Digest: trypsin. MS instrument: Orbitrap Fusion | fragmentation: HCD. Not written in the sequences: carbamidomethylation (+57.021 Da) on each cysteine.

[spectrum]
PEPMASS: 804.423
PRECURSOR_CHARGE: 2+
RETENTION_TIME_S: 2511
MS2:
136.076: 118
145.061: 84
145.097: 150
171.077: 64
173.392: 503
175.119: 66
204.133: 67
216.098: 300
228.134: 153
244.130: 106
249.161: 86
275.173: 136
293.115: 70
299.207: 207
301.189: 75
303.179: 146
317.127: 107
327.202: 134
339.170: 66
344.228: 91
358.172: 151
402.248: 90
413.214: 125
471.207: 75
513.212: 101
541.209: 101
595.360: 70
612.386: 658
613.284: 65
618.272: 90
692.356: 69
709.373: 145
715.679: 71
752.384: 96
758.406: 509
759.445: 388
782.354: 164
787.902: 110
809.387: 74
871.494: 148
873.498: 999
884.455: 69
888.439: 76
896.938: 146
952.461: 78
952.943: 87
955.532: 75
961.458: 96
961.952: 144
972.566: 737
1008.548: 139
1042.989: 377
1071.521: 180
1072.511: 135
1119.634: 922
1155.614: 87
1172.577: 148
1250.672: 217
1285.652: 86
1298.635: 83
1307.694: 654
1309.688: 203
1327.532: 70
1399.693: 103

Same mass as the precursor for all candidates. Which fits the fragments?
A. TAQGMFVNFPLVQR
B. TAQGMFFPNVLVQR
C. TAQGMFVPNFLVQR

A - TAQGMFVNFPLVQR. Count of matched b and y ions: 11 for A, 8 for B and 9 for C.

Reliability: 0.99
Fragment ions: 175.119 [y1] | 303.179 [y2] | 402.248 [y3] | 612.386 [y5] | 759.445 [y6] | 873.498 [y7] | 972.566 [y8] | 1119.634 [y9] | 1250.672 [y10] | 1307.694 [y11] | 358.172 [b4] | 595.360 [y5-NH3] | 955.532 [y8-NH3] | 471.207 [b5-H2O] | 618.272 [b6-H2O] | 145.097 [a2] | 228.134 [internal VQ] | 317.127 [internal QGM]